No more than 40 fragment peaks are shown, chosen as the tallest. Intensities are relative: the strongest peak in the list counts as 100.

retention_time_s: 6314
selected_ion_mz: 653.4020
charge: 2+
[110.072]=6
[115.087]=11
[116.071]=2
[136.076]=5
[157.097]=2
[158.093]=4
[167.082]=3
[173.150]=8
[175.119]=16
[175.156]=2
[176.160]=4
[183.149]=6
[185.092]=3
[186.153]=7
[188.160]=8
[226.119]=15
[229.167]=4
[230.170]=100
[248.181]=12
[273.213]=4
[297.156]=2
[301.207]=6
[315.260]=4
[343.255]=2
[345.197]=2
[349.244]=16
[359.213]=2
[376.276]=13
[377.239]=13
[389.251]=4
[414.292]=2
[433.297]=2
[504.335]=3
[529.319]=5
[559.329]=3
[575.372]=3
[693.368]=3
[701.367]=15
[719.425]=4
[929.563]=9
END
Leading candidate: [+229.1629]-FPIGSAQK[+229.1629] [99%]
Elemental formula: C55[13C]8H102N12[15N]2O15 | Monoisotopic mass: 1304.7858 Da | Precursor error: +2.8 ppm | Matched intensity: 47% | Bonds covered: 5 of 7 | Neutral mass: 1304.789 Da
Annotation: 230.170 = cleaved tag, 349.244 = a1, 376.276 = y1, 377.239 = b1, 504.335 = y2, 575.372 = y3, 719.425 = y5, 929.563 = y7

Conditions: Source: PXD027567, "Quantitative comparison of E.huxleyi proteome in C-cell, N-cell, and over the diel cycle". The sample was sourced from Emiliania huxleyi. enzyme=trypsin. Run on Q Exactive HF, fragmented with HCD.